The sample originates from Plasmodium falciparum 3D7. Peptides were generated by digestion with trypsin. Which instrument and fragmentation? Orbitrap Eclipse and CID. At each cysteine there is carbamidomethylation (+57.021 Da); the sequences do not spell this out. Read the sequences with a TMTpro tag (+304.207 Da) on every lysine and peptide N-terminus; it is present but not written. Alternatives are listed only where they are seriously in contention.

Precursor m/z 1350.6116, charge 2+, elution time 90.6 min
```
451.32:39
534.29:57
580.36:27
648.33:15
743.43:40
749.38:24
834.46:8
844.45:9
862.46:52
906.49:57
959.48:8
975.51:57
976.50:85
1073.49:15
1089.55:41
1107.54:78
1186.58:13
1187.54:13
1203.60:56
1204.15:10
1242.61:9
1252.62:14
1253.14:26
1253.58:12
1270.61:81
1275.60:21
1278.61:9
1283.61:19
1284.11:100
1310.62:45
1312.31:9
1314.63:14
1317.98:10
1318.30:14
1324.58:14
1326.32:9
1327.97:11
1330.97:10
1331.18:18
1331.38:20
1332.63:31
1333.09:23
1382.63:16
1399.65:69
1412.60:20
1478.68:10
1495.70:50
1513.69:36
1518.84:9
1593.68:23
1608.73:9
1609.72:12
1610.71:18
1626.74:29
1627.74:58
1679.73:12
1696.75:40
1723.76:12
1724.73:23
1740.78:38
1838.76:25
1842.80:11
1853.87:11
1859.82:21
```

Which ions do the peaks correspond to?
976.50: b6, 1270.61: b8, 1107.54: b7, 1399.65: b9, 1627.74: b11, 906.49: y4, 534.29: b2, 975.51: y5-H3PO4, 1203.60: y7-H3PO4, 862.46: b5, 1696.75: b12-H3PO4, 743.43: y3, 451.32: y1, 1740.78: y11-H3PO4, 1513.69: b10, 1332.63: y8-H3PO4, 1626.74: y10-H3PO4, 580.36: y2, 1838.76: y11, 749.38: b4, 1724.73: y10, 1593.68: y9, 1859.82: b13-H3PO4, 1412.60: y8-H2O, 1610.71: b11-NH3, 1382.63: b9-NH3, 648.33: b3, 1073.49: y5, 1187.54: y6, 1609.72: b11-H2O, 1253.58: b8-NH3, 1853.87: y12-H3PO4, 844.45: b5-H2O, 1242.61: a8, 959.48: b6-NH3, 834.46: a5

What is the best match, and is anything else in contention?
* NDNTLNMYENNS(+79.97)YYEK: 0.99

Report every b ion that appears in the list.
b2, b3, b4, b5, b6, b7, b8, b9, b10 and b11.

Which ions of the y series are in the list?
y1, y2, y3, y4, y5, y6, y9, y10 and y11.

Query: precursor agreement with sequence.
That is an error of +0.6 ppm, since the calculated m/z is 1350.6109.

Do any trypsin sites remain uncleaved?
It has none.